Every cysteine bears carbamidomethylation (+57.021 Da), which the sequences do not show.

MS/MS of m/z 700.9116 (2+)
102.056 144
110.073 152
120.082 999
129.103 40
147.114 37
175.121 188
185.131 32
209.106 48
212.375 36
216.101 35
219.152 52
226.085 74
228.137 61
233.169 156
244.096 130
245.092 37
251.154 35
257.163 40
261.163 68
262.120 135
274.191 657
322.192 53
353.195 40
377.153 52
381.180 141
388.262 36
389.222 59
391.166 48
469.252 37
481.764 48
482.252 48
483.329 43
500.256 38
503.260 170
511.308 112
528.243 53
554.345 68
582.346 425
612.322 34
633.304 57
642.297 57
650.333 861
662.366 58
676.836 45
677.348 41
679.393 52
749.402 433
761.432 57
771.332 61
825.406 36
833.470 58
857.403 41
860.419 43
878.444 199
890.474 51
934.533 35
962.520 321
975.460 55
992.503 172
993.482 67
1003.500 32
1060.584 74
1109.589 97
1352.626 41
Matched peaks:
1060.584,y(11)+
228.137,b(3)+
890.474,y(9)+
129.103,y(1)-H2O+
147.114,y(1)+
388.262,y(4)+
Suggested sequence: GGLIGLAACSIALGK
Confidence in the match: very likely
Molecular formula: C61H109N17O18S
Precursor error: +16.4 ppm
Bonds covered: 5 of 14
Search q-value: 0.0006
Source protein: Protein VAC14 homolog (VAC14, Q08AM6)
Residues: 71-85
Taxon: Homo sapiens
Stretches of unproven order: G1-L3, G5-L6, A7-I11, A12-G14

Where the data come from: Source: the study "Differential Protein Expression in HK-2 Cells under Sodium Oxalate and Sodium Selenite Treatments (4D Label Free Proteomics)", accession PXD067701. Material from Homo sapiens was analysed. Sample details: strain: HK-2; material: cells. Digestion enzyme: trypsin. MS2 spectra: HCD, acquired on Q Exactive.